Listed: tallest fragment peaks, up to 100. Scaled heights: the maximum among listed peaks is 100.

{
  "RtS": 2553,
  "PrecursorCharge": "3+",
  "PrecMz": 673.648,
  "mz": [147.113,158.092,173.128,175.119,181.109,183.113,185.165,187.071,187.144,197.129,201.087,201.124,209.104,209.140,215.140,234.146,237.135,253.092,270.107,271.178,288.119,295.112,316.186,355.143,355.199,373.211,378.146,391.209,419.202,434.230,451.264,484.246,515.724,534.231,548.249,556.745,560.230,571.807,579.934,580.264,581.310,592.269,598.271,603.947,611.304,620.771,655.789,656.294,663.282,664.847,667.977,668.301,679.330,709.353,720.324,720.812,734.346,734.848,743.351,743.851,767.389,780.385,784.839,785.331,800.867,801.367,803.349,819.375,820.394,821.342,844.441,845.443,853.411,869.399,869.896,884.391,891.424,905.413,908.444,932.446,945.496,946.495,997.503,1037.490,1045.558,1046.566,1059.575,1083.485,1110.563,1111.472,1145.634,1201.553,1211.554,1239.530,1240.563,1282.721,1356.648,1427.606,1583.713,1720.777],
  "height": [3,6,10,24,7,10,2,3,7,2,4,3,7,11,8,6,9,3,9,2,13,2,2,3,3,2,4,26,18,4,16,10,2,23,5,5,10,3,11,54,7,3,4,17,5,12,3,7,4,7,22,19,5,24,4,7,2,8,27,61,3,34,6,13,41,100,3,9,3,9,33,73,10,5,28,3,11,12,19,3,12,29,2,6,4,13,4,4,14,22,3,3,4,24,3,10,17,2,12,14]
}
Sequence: (-17.03)-QVAHDERYEQAEEYLR (0.99)
Molecular formula: C87H127N25O31
Intensity explained: 48%
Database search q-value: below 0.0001
Protein match: Luciferase-like domain-containing protein (SMACR_08553, A0A8S9A1G6)
Species: Sordaria macrospora
Neutral mass: 2017.922 Da
Stretches of unproven order: Q1-A3, Y14-L15
Peak annotations: 175.119 [y1], 451.264 [y3], 709.353 [y5], 780.385 [y6], 908.444 [y7], 1037.490 [y8], 1356.648 [y10], 743.351 [y11++], 800.867 [y12++], 869.399 [y13++], 579.934 [y13+++], 419.202 [b4], 534.231 [b5], 663.282 [b6], 819.375 [b7], 1111.472 [b9], 1239.530 [b10], 655.789 [b11++], 720.324 [b12++], 784.839 [b13++], 158.092 [y1-NH3], 271.178 [y2-NH3], 891.424 [y7-NH3], 592.269 [y9-NH3++], 734.346 [y11-H2O++], 734.848 [y11-NH3++], 1583.713 [y12-NH3], 1720.777 [y13-NH3], 801.367 [b7-H2O], 183.113 [a2], 391.209 [a4], 1083.485 [a9], 667.977 [precursor-NH3+++], 181.109 [int AH-CO], 201.087 [int AE], 209.104 [int AH], 253.092 [int HD]

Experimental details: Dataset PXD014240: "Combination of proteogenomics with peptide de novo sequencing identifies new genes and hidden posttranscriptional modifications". The sample under study is from Sordaria macrospora. Experimental condition: strain: R19027 (wild type); genotype: wild type; genome: PRJNA391581; material: mycelium; time: 7 days; medium: BMM liquid medium; method: trypsin digestion, pH 8. Digested with trypsin.